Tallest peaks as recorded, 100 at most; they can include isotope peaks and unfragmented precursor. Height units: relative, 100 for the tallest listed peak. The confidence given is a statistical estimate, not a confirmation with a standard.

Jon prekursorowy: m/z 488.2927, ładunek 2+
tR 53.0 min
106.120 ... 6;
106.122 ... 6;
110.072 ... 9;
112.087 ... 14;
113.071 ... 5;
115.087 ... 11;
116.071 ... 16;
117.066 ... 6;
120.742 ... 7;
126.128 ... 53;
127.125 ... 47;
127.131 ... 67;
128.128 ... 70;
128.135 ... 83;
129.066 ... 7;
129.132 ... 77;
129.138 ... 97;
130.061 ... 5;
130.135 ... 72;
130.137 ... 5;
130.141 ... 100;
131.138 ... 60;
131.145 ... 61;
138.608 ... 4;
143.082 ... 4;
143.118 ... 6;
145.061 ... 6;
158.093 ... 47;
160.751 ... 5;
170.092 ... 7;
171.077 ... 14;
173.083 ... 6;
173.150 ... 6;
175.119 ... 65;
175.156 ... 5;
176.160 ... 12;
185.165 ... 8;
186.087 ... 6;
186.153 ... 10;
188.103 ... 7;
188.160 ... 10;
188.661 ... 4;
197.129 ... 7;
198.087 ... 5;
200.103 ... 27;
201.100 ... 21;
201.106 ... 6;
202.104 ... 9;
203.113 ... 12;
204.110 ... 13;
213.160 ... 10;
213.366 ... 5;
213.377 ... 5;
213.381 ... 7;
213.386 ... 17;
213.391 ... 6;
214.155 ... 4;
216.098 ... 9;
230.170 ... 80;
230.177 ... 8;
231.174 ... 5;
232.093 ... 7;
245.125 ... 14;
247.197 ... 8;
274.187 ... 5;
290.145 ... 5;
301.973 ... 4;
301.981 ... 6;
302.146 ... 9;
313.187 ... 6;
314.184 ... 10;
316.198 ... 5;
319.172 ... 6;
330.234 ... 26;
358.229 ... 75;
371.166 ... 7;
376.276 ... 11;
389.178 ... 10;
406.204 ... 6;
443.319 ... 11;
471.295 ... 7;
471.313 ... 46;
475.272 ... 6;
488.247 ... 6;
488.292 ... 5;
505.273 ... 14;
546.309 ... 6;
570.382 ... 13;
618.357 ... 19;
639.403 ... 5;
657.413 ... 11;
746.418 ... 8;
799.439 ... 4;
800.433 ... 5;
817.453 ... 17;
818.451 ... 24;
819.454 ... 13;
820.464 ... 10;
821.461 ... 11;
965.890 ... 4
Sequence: (+229.16)-QIVSGSR - very strong
Molecular formula: C38[13C]4H75N12[15N]O13
Monoisotopic mass: 974.5712 Da
Share of listed intensity explained: 69%
Observed mass: 974.571 Da
Stretches of unproven order: G5-S6
Marked peaks: {"175.12": "y1 +R", "319.17": "y3 +GS", "406.20": "y4 +S", "505.27": "y5 +V", "618.36": "y6 +I", "358.23": "b1 +(+229.16)-Q", "471.31": "b2 +I", "570.38": "b3 +V", "657.41": "b4 +S", "158.09": "y1-NH3", "245.13": "y2-NH3", "302.15": "y3-NH3", "389.18": "y4-NH3", "639.40": "b4-H2O", "330.23": "a1", "443.32": "a2", "488.29": "prec++", "232.09": "internal SGS", "112.09": "immonium R-NH3", "230.17": "cleaved tag", "126.13": "reporter", "127.13": "reporter", "127.13": "reporter", "128.13": "reporter", "128.14": "reporter", "129.13": "reporter", "129.14": "reporter", "130.14": "reporter", "130.14": "reporter", "130.14": "reporter", "131.14": "reporter", "131.15": "reporter", "231.17": "cleaved tag M+1"}

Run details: Origin (species): Drosophila melanogaster. Experimental condition: material: whole embryos; time: 3-5 h after egg laying (post-MZT); extract: iPOND streptavidin pull-down of EdU-labelled nascent chromatin; multiplexed conditions: EdU pulse and thymidine chase replicates. Protein digestion was performed with trypsin. Peptide fragmentation: HCD.